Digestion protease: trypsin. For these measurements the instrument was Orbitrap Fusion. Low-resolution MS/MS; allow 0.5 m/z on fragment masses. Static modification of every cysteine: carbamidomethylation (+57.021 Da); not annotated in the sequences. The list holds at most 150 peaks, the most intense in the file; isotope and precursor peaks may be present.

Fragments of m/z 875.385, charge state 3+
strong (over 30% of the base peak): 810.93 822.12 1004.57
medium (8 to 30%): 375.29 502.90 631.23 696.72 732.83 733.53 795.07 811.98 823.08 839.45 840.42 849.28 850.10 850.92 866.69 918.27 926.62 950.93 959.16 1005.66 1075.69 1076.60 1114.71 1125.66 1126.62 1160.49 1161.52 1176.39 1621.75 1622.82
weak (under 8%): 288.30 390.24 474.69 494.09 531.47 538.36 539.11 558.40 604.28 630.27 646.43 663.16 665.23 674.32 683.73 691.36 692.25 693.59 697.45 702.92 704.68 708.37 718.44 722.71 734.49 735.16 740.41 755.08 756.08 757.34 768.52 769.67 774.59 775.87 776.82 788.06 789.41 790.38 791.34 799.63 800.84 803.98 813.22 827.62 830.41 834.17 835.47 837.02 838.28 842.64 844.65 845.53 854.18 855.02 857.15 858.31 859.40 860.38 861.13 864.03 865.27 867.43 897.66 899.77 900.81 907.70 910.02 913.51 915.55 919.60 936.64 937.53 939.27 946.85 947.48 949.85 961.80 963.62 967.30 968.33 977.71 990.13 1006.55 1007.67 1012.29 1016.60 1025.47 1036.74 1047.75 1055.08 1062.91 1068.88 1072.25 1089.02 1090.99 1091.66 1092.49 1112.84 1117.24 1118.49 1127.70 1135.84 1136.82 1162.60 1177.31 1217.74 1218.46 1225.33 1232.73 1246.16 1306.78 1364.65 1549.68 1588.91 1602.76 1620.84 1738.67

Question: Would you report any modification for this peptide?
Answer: Yes, it is modified: oxidation on M12.

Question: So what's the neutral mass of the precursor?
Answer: 2623.133 Da, obtained as 3 × (m/z − 1.00728).

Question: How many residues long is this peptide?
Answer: 24 residues long.

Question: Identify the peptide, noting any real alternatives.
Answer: ILECGCGPCIGM(ox)GQAPCTDGVSLR (very high, 99%)

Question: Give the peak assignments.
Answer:
| m/z | ion |
|---|---|
| 288.30 | y2+ |
| 375.29 | y3+ |
| 502.90 | y9++ |
| 531.47 | y5+ |
| 631.23 | y12++ |
| 646.43 | y6+ |
| 732.83 | y14++ |
| 810.93 | b15++ |
| 918.27 | y17++ |
| 1004.57 | y9+ |
| 1005.66 | y9+ M+1 |
| 1075.69 | y10+ |
| 1125.66 | b21++ |
| 1160.49 | b10+ |
| 1364.65 | b12+ |
| 1549.68 | b14+ |
| 1620.84 | b15+ |